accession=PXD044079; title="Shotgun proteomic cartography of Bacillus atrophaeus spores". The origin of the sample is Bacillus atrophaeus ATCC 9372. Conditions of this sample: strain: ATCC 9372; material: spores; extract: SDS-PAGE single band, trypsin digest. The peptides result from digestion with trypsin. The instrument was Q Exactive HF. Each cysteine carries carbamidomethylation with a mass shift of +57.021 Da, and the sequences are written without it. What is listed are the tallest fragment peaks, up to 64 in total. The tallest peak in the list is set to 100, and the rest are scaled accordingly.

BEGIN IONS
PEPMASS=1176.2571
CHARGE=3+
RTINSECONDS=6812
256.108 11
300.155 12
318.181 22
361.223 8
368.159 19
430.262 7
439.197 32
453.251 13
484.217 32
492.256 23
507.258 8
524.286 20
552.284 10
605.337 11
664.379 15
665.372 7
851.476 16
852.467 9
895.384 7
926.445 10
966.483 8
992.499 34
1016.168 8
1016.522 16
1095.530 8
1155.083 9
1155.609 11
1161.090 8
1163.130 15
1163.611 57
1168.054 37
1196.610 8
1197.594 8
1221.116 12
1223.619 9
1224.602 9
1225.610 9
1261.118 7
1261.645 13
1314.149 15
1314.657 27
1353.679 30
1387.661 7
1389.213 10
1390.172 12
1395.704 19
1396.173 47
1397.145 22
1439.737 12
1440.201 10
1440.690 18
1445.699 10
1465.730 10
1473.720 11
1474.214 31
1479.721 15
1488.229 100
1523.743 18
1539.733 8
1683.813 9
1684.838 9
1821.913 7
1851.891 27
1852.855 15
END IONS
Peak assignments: 318.181 (b3); 368.159 (GFY internal); 439.197 (GFYA internal); 492.256 (y4); 524.286 (a5); 552.284 (b5); 605.337 (y5); 851.476 (y7); 966.483 (y8); 1095.530 (y9); 1161.090 (y20(2+)); 1196.610 (y21(2+)); 1223.619 (y10); 1261.118 (y22(2+)); 1353.679 (y24(2+)); 1389.213 (y25(2+)); 1439.737 (y26(2+)); 1479.721 (y27-17(2+)); 1488.229 (y27(2+)); 1523.743 (y28(2+))
Proposed sequence: LGFYAPTAGQEASQIATHFALEKEDFVLPGYR
Certainty: probable
Modified residues: none
From protein: Pyruvate dehydrogenase E1 component subunit alpha (BATR1942_05060, A0ABN3Z841)
Residues: 75-106
Taxon: Bacillus atrophaeus
Observed mass: 3525.749 Da
Order taken from the database: L1-F3, G9-Q10, S13-E22, F26-V27, P29-R32